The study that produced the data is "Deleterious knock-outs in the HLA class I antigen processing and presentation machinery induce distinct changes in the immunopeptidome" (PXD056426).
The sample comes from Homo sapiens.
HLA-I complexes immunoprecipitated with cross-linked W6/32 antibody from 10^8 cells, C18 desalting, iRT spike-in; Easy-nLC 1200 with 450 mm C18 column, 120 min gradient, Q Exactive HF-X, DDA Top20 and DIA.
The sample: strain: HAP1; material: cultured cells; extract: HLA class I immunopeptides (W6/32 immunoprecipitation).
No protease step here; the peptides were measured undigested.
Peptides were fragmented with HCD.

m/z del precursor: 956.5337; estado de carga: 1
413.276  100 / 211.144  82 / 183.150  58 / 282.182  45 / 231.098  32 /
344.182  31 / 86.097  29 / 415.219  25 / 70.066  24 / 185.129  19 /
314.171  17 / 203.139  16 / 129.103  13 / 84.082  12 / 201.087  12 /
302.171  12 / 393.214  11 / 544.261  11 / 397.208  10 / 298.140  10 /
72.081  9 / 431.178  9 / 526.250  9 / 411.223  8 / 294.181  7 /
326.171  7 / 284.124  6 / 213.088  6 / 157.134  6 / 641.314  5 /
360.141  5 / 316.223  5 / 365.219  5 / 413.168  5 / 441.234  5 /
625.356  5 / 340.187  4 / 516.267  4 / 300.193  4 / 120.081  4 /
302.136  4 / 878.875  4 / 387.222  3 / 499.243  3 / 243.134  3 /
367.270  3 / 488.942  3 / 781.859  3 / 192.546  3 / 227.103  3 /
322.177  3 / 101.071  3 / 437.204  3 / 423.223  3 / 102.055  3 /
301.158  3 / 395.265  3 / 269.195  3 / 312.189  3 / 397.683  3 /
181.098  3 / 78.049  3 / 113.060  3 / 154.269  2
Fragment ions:
m/z 203.139: y2
m/z 316.223: y3
m/z 413.276: y4
m/z 231.098: b2
m/z 344.182: b3
m/z 415.219: b4
m/z 544.261: b5
m/z 641.314: b6
m/z 185.129: y2-H2O
m/z 395.265: y4-H2O
m/z 397.208: b4-H2O
m/z 526.250: b5-H2O
m/z 387.222: a4
m/z 516.267: a5
m/z 282.182: internal PIA
m/z 298.140: internal AEP
m/z 314.171: internal ELA
m/z 322.177: internal EPI-H2O
m/z 340.187: internal EPI
m/z 411.223: internal LAEP
m/z 70.066: immonium P
m/z 86.097: immonium L/I
m/z 102.055: immonium E
Sequences that fit:
1. TELAEPIAI [99%]
PTMs: none | Chemical formula: C43H73N9O15 | Calculated monoisotopic mass: 955.5226 Da | Precursor error: +4.0 ppm | Matched intensity: 55% | Bond coverage: 6 of 8 | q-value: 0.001 | Species: Homo sapiens